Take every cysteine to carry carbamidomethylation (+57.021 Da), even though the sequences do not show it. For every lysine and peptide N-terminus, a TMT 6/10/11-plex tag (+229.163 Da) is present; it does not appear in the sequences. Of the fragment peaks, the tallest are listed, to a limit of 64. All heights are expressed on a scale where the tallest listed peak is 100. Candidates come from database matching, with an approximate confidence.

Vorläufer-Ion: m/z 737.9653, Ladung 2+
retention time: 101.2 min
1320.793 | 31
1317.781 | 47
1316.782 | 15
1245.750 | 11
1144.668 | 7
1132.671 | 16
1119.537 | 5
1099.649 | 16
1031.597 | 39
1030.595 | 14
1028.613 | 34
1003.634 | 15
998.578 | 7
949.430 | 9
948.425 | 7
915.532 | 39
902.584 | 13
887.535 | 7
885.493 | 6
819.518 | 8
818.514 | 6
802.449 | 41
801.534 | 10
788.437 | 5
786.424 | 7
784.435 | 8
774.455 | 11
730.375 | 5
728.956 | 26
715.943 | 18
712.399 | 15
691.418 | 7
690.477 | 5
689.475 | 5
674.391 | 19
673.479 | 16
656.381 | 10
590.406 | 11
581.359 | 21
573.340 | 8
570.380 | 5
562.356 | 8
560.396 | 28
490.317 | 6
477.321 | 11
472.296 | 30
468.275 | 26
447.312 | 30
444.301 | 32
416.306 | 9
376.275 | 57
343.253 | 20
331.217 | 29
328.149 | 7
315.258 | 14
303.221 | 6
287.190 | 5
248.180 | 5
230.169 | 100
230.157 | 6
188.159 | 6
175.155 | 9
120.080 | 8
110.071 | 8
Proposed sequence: LETTQILAK
Match probability: 99%
Modified residues: only the fixed ones
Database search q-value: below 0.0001
Source protein: Short chain dehydrogenase/reductase family 39U member 1 (SDR39U1, A0ABI7Y8B1)
Protein positions: 83-91
Precursor neutral mass: 1473.916 Da
Residues the ladder does not order: none
Interpreted peaks:
1320.793 | 31 unknown
1317.781 | 47 unknown
1316.782 | 15 unknown
1245.750 | 11 unknown
1144.668 | 7 unknown
1132.671 | 16 y8
1119.537 | 5 unknown
1099.649 | 16 b8
1031.597 | 39 unknown
1030.595 | 14 unknown
1028.613 | 34 b7
1003.634 | 15 y7
998.578 | 7 unknown
949.430 | 9 unknown
948.425 | 7 unknown
915.532 | 39 b6
902.584 | 13 y6
887.535 | 7 a6
885.493 | 6 unknown
819.518 | 8 unknown
818.514 | 6 unknown
802.449 | 41 b5
801.534 | 10 y5
788.437 | 5 unknown
786.424 | 7 unknown
784.435 | 8 b5-18
774.455 | 11 a5
730.375 | 5 unknown
728.956 | 26 p-18^2
715.943 | 18 unknown
712.399 | 15 unknown
691.418 | 7 unknown
690.477 | 5 unknown
689.475 | 5 unknown
674.391 | 19 b4
673.479 | 16 y4
656.381 | 10 b4-18
590.406 | 11 unknown
581.359 | 21 unknown
573.340 | 8 b3
570.380 | 5 unknown
562.356 | 8 unknown
560.396 | 28 y3
490.317 | 6 unknown
477.321 | 11 unknown
472.296 | 30 b2
468.275 | 26 unknown
447.312 | 30 y2
444.301 | 32 a2
416.306 | 9 unknown
376.275 | 57 y1
343.253 | 20 b1
331.217 | 29 unknown
328.149 | 7 unknown
315.258 | 14 a1
303.221 | 6 unknown
287.190 | 5 unknown
248.180 | 5 unknown
230.169 | 100 whole tag
230.157 | 6 unknown
188.159 | 6 unknown
175.155 | 9 unknown
120.080 | 8 unknown
110.071 | 8 unknown
Likely interfering peptide: TLPDEVLTK (2+, m/z 737.45): 477.321 y2 | 590.406 y3 | 689.475 y4 | 818.514 y5 | 1030.595 y7

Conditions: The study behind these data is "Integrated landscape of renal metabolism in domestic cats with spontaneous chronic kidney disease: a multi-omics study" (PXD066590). The sample derives from Felis catus. Protease for the digest: trypsin. Acquisition was done on Orbitrap Fusion Lumos.